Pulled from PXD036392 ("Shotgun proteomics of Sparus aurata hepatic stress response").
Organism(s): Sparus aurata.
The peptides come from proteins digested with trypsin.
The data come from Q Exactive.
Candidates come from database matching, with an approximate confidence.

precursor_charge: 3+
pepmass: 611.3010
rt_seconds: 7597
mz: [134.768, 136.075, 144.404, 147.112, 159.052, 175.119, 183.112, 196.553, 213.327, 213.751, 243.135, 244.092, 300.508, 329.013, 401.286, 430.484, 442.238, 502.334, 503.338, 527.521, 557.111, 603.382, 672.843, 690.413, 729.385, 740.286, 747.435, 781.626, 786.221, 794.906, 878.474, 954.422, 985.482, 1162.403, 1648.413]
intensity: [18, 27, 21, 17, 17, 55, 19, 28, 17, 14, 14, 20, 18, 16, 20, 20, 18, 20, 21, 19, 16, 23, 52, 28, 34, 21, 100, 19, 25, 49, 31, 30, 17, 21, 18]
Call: GGEMIETLTMGSTTLIR, carrying a sodium ion in place of a proton (+21.982 Da) at an undetermined site
Match confidence: strong
Competing matches: none
Protein match: Fatty acid-binding protein, liver-type (Q4QY75); Residues: 105-121; Measured neutral mass: 1830.881 Da
Assigned peaks:
y7: 747.435
y1: 175.119
y12++: 672.843
y14++: 794.906
y13++: 729.385
y8: 878.474
b9: 954.422
y6: 690.413
y5: 603.382
b7: 740.286
b3: 244.092
y4: 502.334
y3: 401.286